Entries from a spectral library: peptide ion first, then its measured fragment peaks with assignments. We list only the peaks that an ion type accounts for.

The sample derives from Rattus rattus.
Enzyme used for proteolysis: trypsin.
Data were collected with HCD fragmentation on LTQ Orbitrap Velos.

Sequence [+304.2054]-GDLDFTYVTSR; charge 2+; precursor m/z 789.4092
112.0870;70 R-17 immonium
136.0757;406 Y immonium
158.0924;156 y1-17
175.1190;477 y1
189.0867;56 int(TS)
201.1240;50 int(VT)
245.1244;129 y2-17
262.1511;127 y2
265.1185;64 int(TY)
305.2092;53 tag ion
346.1708;200 y3-17
362.2306;308 b1
363.1991;170 y3
394.1765;81 int(FTY-18)
412.1858;53 int(FTY)
445.2398;66 y4-17
462.2668;132 y4
477.2577;999 b2
590.3428;142 b3
625.3303;155 y5
705.3694;640 b4
726.3785;125 y6
780.4030;47 parent-18(2+)
824.4419;54 a5
852.4377;192 b5
855.4362;90 y7-18
873.4467;968 y7
935.4745;261 b6-18
953.4870;177 b6
988.4732;165 y8
1083.5463;53 y9-18
1098.5400;60 b7-18
1101.5577;501 y9
1116.5507;80 b7
1216.5856;84 y10
Estimated confidence: 99%

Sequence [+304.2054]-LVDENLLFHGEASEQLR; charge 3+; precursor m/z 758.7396
102.0551;98 E immonium
110.0714;999 H immonium
158.0923;116 y1-17
175.1191;405 y1
195.0877;164 int(HG)
215.1034;49 int(VD)
217.0822;78 int(SE)
226.0819;47 int(EN-18)
240.0982;44 int(EQ-18)
244.0916;58 int(EN)
245.0774;109 int(DE)
257.1396;84 int(FH-28)
258.1090;83 int(EQ)
271.1772;63 y2-17
285.1346;181 int(FH)
305.2101;118 tag ion
306.1201;88 int(HGE-18)
324.1288;54 int(HGE)
342.1552;44 int(FHG)
345.1407;71 int(SEQ)
359.1208;130 int(DEN)
390.2996;89 a1
395.1674;53 int(HGEA)
416.2616;180 y3
418.2946;667 b1
472.2027;48 int(DENL)
489.3663;48 a2
513.7521;64 y9(2+)
517.3633;350 b2
545.3067;52 y4
632.3920;438 b3
703.3734;276 y6
733.4470;55 a4
761.4326;308 b4
832.4172;123 y7
847.4874;82 a5
872.4133;67 y8-17
875.4758;715 b5
889.4371;720 y8
960.5668;79 a6
988.5587;235 b6
1026.4978;244 y9
1101.6508;59 b7
1173.5676;138 y10
Estimated confidence: 99%

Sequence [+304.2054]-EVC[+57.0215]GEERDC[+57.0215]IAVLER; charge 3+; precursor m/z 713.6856
102.0551;81 E immonium
112.0870;69 R-17 immonium
133.0431;123 C(cam) immonium
158.0926;111 y1-17
175.1191;999 y1
243.1341;61 int(LE)
287.1351;91 y2-17
304.1622;101 y2
400.2195;116 y3-17
406.2557;64 a1
417.2463;176 y3
434.2522;632 b1
516.3141;123 y4
533.3202;240 b2
566.3013;210 y9(2+)
587.3510;315 y5
621.8140;65 y10-18(2+)
630.8221;559 y10(2+)
640.2969;147 b8(2+)
693.3536;88 b3
700.4339;122 y6
707.6807;65 parent-18(3+)
708.0157;126 parent-17(3+)
720.3134;200 b9(2+)
723.8524;111 y12(2+)
750.3757;71 b4
776.8552;184 b10(2+)
803.8691;240 y13(2+)
812.3729;544 b11(2+)
851.4193;72 a5
853.4033;494 y14(2+)
860.4647;346 y7
861.4810;101 y7 isotope
861.9067;281 b12(2+)
879.4154;207 b5
958.4739;57 y8-17
975.5002;184 y8
982.9675;77 b14(2+)
1008.4573;62 b6
Estimated confidence: 99%

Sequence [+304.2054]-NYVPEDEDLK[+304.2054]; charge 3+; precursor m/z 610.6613
136.0757;178 Y immonium
199.1078;99 int(PE-28)
217.0820;15 int(ED-28)
227.1026;140 int(PE)
245.0770;40 int(ED)
282.7029;32 y2(2+)
305.2092;49 tag ion
342.1295;172 int(PED)
360.1036;34 int(DED)
419.2522;466 b1
451.3145;615 y1
471.1731;94 int(PEDE)
554.3205;266 a2
564.3987;250 y2
566.2938;53 y7-18(2+)
575.2994;274 y7(2+)
582.3150;999 b2
586.1989;241 int(PEDED)
653.3892;153 a3
664.3568;17 b3-17
679.4257;160 y3
681.3826;736 b3
699.2837;23 int(PEDEDL)
790.4579;26 y4-18
808.4686;70 y4
907.4810;32 b5
923.4951;134 y5
1022.5065;26 b6
1034.5283;21 y6-18
1052.5372;47 y6
1131.5811;22 y7-18
1149.5909;191 y7
1266.5759;50 b8
Estimated confidence: 99%